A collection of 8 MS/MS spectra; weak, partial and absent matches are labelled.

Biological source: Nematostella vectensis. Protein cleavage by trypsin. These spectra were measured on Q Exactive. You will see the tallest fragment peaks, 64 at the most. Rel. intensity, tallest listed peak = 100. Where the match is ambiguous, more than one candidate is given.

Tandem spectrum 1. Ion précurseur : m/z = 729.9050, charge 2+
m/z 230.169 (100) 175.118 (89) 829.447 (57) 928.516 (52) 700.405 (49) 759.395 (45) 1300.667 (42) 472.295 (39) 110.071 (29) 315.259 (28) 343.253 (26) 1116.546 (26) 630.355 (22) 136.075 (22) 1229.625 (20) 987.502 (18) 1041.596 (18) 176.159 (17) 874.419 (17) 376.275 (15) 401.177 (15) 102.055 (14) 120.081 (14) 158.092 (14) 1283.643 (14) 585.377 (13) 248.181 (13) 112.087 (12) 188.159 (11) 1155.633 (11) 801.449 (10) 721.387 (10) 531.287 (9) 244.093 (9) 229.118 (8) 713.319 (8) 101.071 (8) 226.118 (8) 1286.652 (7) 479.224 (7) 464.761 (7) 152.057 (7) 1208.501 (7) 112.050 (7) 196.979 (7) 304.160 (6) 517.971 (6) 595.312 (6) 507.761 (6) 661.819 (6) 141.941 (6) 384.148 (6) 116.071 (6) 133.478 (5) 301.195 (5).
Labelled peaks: 102.055 (E immonium) | 112.087 (R-NH3 immonium) | 158.092 (y1-NH3) | 175.118 (y1) | 229.118 (internal ID) | 230.169 (whole tag) | 244.093 (internal NE) | 304.160 (y2) | 315.259 (a1) | 343.253 (b1) | 401.177 (y3-NH3) | 472.295 (b2) | 531.287 (y4) | 585.377 (b3) | 630.355 (y5) | 700.405 (b4) | 721.387 (precursor-NH3 2+) | 759.395 (y6) | 801.449 (a5) | 829.447 (b5) | 874.419 (y7) | 928.516 (b6) | 987.502 (y8) | 1041.596 (b7) | 1116.546 (y9) | 1155.633 (b8)
First choice: [TMT6plex]-LEIDEVLNER [99%]
Formula: C60[13C]4H108N15[15N]O22 | Protein: Uncharacterized protein (NEMVEDRAFT_v1g63023, A7RM94) | Residues whose order the peaks leave open: none

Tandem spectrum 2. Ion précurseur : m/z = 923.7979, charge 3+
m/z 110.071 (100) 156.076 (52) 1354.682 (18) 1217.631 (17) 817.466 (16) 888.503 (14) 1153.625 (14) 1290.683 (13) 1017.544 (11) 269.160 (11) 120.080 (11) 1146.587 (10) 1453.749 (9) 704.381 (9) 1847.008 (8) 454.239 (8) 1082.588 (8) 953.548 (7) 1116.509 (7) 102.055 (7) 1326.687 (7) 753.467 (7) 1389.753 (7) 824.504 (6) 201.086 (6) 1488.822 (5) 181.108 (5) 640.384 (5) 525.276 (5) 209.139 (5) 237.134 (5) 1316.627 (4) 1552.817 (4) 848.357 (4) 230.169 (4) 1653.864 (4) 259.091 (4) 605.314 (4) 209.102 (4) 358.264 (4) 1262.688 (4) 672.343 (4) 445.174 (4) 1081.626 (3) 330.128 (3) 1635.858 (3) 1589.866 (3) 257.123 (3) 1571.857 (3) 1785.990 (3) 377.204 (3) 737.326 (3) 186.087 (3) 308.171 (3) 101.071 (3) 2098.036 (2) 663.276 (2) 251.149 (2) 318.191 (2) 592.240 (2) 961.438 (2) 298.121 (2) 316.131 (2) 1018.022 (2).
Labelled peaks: 101.071 (Q immonium) | 102.055 (E immonium) | 110.071 (H immonium) | 120.080 (F immonium) | 156.076 (y1) | 181.108 (internal AH-CO) | 186.087 (internal GQ) | 201.086 (internal AE) | 209.102 (internal AH) | 209.139 (internal HV-CO) | 230.169 (whole tag) | 237.134 (internal HV) | 251.149 (y2-H2O) | 257.123 (internal AGQ) | 259.091 (internal EE) | 269.160 (y2) | 298.121 (internal PMS-H2O) | 308.171 (internal AHV) | 316.131 (internal PMS) | 330.128 (internal AEE) | 377.204 (b1) | 445.174 (internal PMSE) | 454.239 (y4) | 525.276 (y5) | 592.240 (internal PMSEF) | 605.314 (b3) | 640.384 (b4-CH4SO) | 663.276 (internal PMSEFA) | 672.343 (y6) | 704.381 (b4) | 753.467 (b5-CH4SO) | 817.466 (b5) | 824.504 (b6-CH4SO) | 888.503 (b6) | 953.548 (b7-CH4SO) | 1017.544 (b7) | 1082.588 (b8-CH4SO) | 1116.509 (y10) | 1146.587 (b8) | 1153.625 (b9-CH4SO) | 1217.631 (b9) | 1290.683 (b10-CH4SO) | 1316.627 (y12) | 1326.687 (a10) | 1354.682 (b10) | 1389.753 (b11-CH4SO) | 1453.749 (b11) | 1488.822 (b12-CH4SO) | 1552.817 (b12) | 1589.866 (b13-CH4SO) | 1635.858 (b13-H2O) | 1653.864 (b13) | 2098.036 (b17)
First choice: [TMT6plex]-M[Oxidation]VEVLAEEAHVVTPMSEFAGQIH [99%]
Formula: C119[13C]4H194N29[15N]O38S2 | Protein: Vitellogenin (NEMVEDRAFT_v1g205229, A7S177) | Residues whose order the peaks leave open: V2-E3, P14-E17, G20-Q21

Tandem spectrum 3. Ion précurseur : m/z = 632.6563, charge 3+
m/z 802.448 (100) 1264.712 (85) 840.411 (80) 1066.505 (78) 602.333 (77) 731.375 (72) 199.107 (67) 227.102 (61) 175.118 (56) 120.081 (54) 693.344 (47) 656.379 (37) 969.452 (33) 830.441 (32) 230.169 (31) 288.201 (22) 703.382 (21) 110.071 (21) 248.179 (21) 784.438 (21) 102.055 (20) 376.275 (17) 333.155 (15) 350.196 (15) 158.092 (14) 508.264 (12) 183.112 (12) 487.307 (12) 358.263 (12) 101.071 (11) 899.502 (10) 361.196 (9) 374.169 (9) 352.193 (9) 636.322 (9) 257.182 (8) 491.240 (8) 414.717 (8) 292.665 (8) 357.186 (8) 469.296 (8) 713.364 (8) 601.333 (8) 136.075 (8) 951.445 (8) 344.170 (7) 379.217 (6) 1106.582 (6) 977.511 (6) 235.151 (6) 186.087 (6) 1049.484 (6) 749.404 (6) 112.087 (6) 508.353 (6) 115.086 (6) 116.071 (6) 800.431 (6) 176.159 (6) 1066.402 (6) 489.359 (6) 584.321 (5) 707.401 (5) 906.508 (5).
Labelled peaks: 101.071 (Q immonium) | 102.055 (E immonium) | 112.087 (R-NH3 immonium) | 120.081 (F immonium) | 158.092 (y1-NH3) | 175.118 (y1) | 186.087 (internal GQ) | 199.107 (internal PE-CO) | 227.102 (internal PE) | 230.169 (whole tag) | 235.151 (b2-H2O 2+) | 292.665 (b3-H2O 2+) | 333.155 (internal FGQ) | 344.170 (y2-NH3) | 357.186 (b4-H2O 2+) | 361.196 (y2) | 374.169 (internal PEF) | 469.296 (b2-H2O) | 487.307 (b2) | 491.240 (y3-NH3) | 508.264 (y3) | 584.321 (b3-H2O) | 602.333 (b3) | 636.322 (y4) | 693.344 (y5) | 703.382 (a4) | 713.364 (b4-H2O) | 731.375 (b4) | 802.448 (a5) | 830.441 (b5) | 840.411 (y6) | 951.445 (y7-H2O) | 969.452 (y7) | 1049.484 (y8-NH3) | 1066.505 (y8)
First choice: K[TMT6plex]EDEVPEFGQFWR [55%]; alternatively [TMT6plex]-KEDEVPEFGQFWR [45%]
Protein: ATP synthase subunit b (NEMVEDRAFT_v1g203782, A7RXX3)

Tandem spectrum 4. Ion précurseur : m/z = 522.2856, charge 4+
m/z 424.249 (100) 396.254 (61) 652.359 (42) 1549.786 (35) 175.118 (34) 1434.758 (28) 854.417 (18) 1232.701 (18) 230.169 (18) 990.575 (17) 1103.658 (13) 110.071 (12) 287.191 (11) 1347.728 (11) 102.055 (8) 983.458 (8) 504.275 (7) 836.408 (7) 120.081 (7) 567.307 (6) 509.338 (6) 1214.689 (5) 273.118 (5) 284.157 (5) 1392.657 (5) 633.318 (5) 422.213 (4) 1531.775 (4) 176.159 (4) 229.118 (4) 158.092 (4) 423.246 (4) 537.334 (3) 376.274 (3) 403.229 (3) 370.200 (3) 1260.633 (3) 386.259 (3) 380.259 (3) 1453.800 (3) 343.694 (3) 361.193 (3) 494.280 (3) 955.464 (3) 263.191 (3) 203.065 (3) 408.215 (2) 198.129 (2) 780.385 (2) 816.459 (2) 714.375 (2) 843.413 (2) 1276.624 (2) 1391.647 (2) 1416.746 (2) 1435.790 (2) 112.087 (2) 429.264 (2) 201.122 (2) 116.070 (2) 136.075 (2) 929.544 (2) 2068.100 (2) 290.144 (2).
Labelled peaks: 102.055 (E immonium) | 110.071 (H immonium) | 112.087 (R-NH3 immonium) | 158.092 (y1-NH3) | 175.118 (y1) | 201.122 (internal IN[Deamidated]-CO) | 203.065 (internal N[Deamidated]S) | 229.118 (internal IN[Deamidated]) | 230.169 (whole tag) | 273.118 (y2-NH3) | 287.191 (b1) | 290.144 (y2) | 361.193 (b5-H2O 2+) | 370.200 (b5 2+) | 396.254 (a2) | 403.229 (y3) | 424.249 (b2) | 504.275 (y4) | 509.338 (a3) | 537.334 (b3) | 633.318 (y5) | 652.359 (b4) | 836.408 (b6-H2O) | 854.417 (b6) | 955.464 (a7) | 983.458 (b7) | 990.575 (y6) | 1103.658 (y7) | 1214.689 (y8-H2O) | 1232.701 (y8) | 1347.728 (y9) | 1416.746 (y10-H2O) | 1434.758 (y10) | 1435.790 (b9-H2O) | 1453.800 (b9) | 1531.775 (y11-H2O) | 1549.786 (y11)
First choice: [TMT6plex]-GHIN[Deamidated]SDEIK[TMT6plex]ETIDR [99%]
Formula: C83[13C]8H150N22[15N]2O31 | Protein: Spectrin beta chain (NEMVEDRAFT_v1g165235, A7S1C0) | Residues whose order the peaks leave open: none

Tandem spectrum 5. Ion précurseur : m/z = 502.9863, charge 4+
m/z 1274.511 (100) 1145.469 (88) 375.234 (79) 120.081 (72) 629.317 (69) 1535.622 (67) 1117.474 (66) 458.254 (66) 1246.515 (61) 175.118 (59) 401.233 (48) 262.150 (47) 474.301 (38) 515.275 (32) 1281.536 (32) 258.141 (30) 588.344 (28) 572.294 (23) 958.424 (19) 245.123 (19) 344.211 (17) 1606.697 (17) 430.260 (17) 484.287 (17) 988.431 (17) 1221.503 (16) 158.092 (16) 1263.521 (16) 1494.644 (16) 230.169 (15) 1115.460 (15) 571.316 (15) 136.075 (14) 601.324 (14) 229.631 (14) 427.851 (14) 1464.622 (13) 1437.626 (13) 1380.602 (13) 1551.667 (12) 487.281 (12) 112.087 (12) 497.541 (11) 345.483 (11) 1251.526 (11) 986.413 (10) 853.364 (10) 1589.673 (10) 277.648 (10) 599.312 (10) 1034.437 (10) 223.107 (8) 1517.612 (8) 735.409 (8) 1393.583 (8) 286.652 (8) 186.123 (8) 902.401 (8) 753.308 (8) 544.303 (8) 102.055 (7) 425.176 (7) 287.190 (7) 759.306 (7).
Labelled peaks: 102.055 (E immonium) | 112.087 (R-NH3 immonium) | 120.081 (F immonium) | 136.075 (Y immonium) | 158.092 (y1-NH3) | 175.118 (y1) | 230.169 (whole tag) | 245.123 (y2-NH3) | 262.150 (y2) | 287.190 (b1) | 344.211 (b2) | 375.234 (y3) | 401.233 (b3) | 430.260 (a4) | 458.254 (b4) | 474.301 (y4) | 487.281 (a5) | 515.275 (b5) | 544.303 (a6) | 571.316 (y5-NH3) | 572.294 (b6) | 588.344 (y5) | 601.324 (a7) | 629.317 (b7) | 735.409 (y6) | 853.364 (y17-NH3 2+) | 1117.474 (a11) | 1145.469 (b11) | 1246.515 (a12) | 1263.521 (y10-H2O) | 1274.511 (b12) | 1281.536 (y10) | 1380.602 (y11) | 1437.626 (y12) | 1494.644 (y13) | 1517.612 (b14-H2O) | 1535.622 (b14) | 1551.667 (y14)
First choice: [TMT6plex]-GGGGGGGVSYEEFNVLSR plus a calcium ion in place of two protons (+37.947 Da), site not determined [90%]
Protein: EF-hand domain-containing protein (NEMVEDRAFT_v1g160849, A7RN85)

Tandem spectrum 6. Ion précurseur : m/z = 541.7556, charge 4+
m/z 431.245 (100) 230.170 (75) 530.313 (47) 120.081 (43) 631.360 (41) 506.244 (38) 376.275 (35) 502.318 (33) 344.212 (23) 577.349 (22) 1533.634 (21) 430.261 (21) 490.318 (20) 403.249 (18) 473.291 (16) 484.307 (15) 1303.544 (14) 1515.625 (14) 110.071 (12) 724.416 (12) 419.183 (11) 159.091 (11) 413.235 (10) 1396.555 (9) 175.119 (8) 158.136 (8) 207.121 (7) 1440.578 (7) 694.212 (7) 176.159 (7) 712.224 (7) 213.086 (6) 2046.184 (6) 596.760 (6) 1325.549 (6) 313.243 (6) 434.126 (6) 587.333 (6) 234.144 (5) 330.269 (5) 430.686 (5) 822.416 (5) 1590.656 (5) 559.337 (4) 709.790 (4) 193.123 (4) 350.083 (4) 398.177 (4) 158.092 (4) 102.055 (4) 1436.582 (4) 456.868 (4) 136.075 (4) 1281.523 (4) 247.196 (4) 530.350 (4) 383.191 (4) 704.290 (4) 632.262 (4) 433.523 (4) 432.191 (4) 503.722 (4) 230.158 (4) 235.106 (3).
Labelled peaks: 102.055 (E immonium) | 120.081 (F immonium) | 159.091 (W immonium) | 213.086 (internal PD) | 230.170 (whole tag) | 235.106 (internal FS) | 344.212 (b1) | 376.275 (y1) | 403.249 (a2) | 413.235 (b2-H2O) | 430.686 (y5-NH3 2+) | 431.245 (b2) | 473.291 (y2-NH3) | 490.318 (y2) | 502.318 (a3) | 503.722 (y6 2+) | 530.313 (b3) | 559.337 (y3-H2O) | 577.349 (y3) | 596.760 (y7 2+) | 631.360 (b4) | 709.790 (y9-H2O 2+) | 724.416 (y4) | 1303.544 (y8-H2O) | 1436.582 (y9) | 1440.578 (b10) | 1515.625 (y10-H2O) | 1533.634 (y10)
First choice: [TMT6plex]-NSVTPDEWEDFSNK[TMT6plex], carrying a potassium ion in place of a proton (+37.956 Da) at an undetermined site [90%]
Protein: Tektin (NEMVEDRAFT_v1g243989, A7SAK1)

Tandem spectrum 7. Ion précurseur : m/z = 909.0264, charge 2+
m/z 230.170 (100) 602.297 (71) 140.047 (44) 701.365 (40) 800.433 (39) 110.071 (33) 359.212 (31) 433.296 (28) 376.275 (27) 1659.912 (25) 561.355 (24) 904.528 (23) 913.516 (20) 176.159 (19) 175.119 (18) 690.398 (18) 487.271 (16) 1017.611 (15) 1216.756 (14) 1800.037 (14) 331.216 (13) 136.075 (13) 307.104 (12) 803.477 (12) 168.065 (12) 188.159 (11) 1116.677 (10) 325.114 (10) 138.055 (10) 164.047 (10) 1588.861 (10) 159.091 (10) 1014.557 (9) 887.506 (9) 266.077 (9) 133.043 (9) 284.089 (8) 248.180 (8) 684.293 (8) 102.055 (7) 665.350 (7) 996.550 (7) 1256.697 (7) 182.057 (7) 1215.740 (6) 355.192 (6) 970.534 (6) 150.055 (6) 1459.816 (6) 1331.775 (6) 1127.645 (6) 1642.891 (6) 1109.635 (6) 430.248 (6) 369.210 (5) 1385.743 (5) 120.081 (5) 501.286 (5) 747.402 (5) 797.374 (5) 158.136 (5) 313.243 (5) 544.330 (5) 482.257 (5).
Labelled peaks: 102.055 (E immonium) | 230.170 (whole tag) | 331.216 (a1) | 359.212 (b1) | 376.275 (y1) | 433.296 (y2) | 487.271 (b2) | 544.330 (y3-NH3) | 561.355 (y3) | 602.297 (b3) | 690.398 (y4) | 701.365 (b4) | 800.433 (b5) | 803.477 (y5) | 887.506 (y6-NH3) | 904.528 (y6) | 913.516 (b6) | 996.550 (b7-H2O) | 1014.557 (b7) | 1017.611 (y7) | 1109.635 (b8-H2O) | 1116.677 (y8) | 1127.645 (b8) | 1215.740 (y9) | 1256.697 (b9)
First choice: [TMT6plex]-EQDVVITLEQGK[TMT6plex] [99%]
Formula: C74[13C]8H139N17[15N]2O26 | Protein: Carboxylic ester hydrolase (NEMVEDRAFT_v1g171912, A7SLM1) | Residues whose order the peaks leave open: none

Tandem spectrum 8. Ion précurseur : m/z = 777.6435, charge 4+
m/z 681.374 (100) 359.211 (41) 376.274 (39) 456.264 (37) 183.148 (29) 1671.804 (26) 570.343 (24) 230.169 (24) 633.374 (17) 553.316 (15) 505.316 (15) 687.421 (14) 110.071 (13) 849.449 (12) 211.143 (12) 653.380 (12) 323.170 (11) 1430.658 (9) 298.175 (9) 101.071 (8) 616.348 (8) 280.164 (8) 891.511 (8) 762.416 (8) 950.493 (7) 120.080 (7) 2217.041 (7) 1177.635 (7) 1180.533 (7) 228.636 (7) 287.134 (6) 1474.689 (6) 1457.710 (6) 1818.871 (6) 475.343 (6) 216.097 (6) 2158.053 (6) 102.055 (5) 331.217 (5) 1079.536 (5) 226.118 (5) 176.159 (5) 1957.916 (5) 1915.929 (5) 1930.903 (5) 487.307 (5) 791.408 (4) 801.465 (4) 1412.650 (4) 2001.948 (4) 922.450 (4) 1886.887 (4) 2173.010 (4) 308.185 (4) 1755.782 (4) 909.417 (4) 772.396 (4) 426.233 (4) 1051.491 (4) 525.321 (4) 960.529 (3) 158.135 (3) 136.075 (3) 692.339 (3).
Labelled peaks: 101.071 (Q immonium) | 102.055 (E immonium) | 120.080 (F immonium) | 183.148 (internal PL-CO) | 211.143 (internal PL) | 216.097 (internal SQ) | 226.118 (internal PQ) | 230.169 (whole tag) | 280.164 (internal PLS-H2O) | 287.134 (internal SQA) | 298.175 (internal PLS) | 308.185 (y3-H2O 2+) | 323.170 (internal PPQ) | 331.217 (a1) | 359.211 (b1) | 376.274 (y1) | 426.233 (internal QPLS) | 456.264 (b2) | 487.307 (y2-H2O) | 505.316 (y2) | 525.321 (a3) | 553.316 (b3) | 616.348 (y3-NH3) | 633.374 (y3) | 653.380 (a4) | 681.374 (b4) | 762.416 (y4) | 849.449 (y5) | 891.511 (b6) | 909.417 (y13 2+) | 950.493 (y6) | 960.529 (b7-H2O) | 1079.536 (y7) | 1177.635 (b9) | 1457.710 (b11) | 1671.804 (b13) | 1818.871 (b14) | 1915.929 (b15) | 1930.903 (y14) | 2001.948 (y15) | 2158.053 (b17) | 2217.041 (y17)
First choice: [TMT6plex]-EPPQPLSQAIEVDFPLETSEQEK[TMT6plex] with a calcium ion in place of two protons (+37.947 Da); the site is not settled [90%]
Protein: Calponin-homology (CH) domain-containing protein (NEMVEDRAFT_v1g211305, A7SF38)